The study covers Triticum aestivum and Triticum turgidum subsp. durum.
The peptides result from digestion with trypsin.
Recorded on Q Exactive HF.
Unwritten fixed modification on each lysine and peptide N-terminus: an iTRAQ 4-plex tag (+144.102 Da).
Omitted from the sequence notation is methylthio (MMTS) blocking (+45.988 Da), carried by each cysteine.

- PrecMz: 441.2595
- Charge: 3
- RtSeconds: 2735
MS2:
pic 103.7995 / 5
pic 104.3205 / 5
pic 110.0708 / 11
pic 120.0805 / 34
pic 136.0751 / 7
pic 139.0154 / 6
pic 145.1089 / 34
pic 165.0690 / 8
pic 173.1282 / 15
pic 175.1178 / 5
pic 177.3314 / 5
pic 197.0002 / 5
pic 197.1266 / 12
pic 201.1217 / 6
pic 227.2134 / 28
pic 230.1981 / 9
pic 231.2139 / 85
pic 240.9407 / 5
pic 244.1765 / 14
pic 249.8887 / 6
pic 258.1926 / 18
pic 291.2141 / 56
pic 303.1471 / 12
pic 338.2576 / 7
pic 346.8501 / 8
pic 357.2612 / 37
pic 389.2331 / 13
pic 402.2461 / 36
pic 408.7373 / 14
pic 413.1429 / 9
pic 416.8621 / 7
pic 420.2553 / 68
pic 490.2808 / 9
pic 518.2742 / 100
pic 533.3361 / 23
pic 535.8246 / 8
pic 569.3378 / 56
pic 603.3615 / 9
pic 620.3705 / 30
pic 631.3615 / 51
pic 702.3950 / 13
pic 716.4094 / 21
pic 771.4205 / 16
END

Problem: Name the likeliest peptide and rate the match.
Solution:
#1 IMEIASLEK 99%

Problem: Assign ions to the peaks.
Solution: 518.2742 b3, 420.2553 y2, 291.2141 y1, 631.3615 b4, 402.2461 y2-H2O, 145.1089 intact tag, 620.3705 y4, 533.3361 y3, 258.1926 b1, 771.4205 b6-H2O, 173.1282 internal-SL-CO, 389.2331 b2, 702.3950 b5, 603.3615 a4, 490.2808 a3, 230.1981 a1, 201.1217 internal-SL

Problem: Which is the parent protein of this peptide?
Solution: 60S ribosomal protein L22 (TRITD_7Av1G184960, A0A9R0ZHB0, Triticum turgidum), residues 36 to 44; the same sequence is also encoded elsewhere (other genes: 8).